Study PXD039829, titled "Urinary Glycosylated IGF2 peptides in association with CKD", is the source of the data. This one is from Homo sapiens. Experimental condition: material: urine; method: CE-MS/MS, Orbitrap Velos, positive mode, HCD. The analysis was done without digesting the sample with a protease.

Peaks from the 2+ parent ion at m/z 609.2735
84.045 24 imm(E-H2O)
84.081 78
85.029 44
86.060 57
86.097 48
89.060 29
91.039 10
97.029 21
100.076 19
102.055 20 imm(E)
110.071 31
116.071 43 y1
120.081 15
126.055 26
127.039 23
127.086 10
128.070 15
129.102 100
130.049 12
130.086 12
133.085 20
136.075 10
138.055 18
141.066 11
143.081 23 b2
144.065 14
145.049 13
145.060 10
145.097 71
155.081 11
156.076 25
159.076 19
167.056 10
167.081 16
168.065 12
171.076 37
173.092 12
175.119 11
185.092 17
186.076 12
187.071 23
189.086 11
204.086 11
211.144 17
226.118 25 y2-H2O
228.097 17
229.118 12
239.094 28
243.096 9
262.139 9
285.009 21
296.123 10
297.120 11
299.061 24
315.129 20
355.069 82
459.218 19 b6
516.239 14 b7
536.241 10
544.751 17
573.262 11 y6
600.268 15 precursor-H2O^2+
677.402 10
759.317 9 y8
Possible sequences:
1. AAGTASGEGQSGQP - 0.90
Modifications: none
Calculated mass: 1216.5320 Da
Error: +0.4 ppm
Bonds covered: 5 of 13
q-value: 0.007
Organism: Homo sapiens
Neutral mass: 1216.532 Da
Residues the ladder does not order: G3-S6, G9-Q13